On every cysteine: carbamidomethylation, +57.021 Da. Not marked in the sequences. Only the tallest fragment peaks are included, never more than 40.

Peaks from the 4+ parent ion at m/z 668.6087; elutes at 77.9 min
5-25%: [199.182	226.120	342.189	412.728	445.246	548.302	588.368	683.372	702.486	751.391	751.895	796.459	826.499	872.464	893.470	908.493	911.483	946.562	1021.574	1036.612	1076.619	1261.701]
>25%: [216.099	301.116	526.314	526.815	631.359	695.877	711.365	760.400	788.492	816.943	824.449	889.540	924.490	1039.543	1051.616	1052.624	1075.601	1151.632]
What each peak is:
ion	m/z
internal-SQ	216.10
b(6)(2+)	412.73
b(4)	548.30
y(11)(2+)	631.36
a(5)	683.37
y(12)(2+)	695.88
y(6)	702.49
b(5)	711.37
y(13)-H2O(2+)	751.39
y(13)-H2O(2+) iso1	751.90
y(13)(2+)	760.40
a(6)	796.46
y(14)(2+)	816.94
b(6)	824.45
y(15)-NH3(2+)	872.46
b(7)-H2O	893.47
b(7)	911.48
y(16)(2+)	924.49
y(8)	946.56
b(8)	1039.54
y(9)	1075.60
y(11)	1261.70
Peptide call: FRPFYLSQLEESVEEDVKSLKK
Certainty: confident
Elemental formula: C122H191N29O38
Monoisotopic mass: 2670.3905 Da
Error: +5.7 ppm
Cleavages seen: 11 of 21
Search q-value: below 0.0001
Source protein: Receptor-interacting serine/threonine-protein kinase 1 (RIPK1, Q13546)
Observed mass: 2670.406 Da
Order not shown by the fragments: F1-F4, S12-V13, E15-D16, V17-K22

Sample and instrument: The sample was taken from Homo sapiens. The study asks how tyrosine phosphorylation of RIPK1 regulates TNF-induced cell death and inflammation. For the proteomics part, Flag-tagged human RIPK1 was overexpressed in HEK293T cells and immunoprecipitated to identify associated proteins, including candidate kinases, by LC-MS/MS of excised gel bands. Conditions of this sample: strain: HEK293T; material: cells; genotype: overexpression of Flag-tagged human RIPK1; treatment: anti-Flag pull-down of Flag-RIPK1; extract: anti-Flag immunoprecipitate, in-gel tryptic digest. Proteins were proteolysed with trypsin. Which instrument and fragmentation? Orbitrap Fusion and HCD.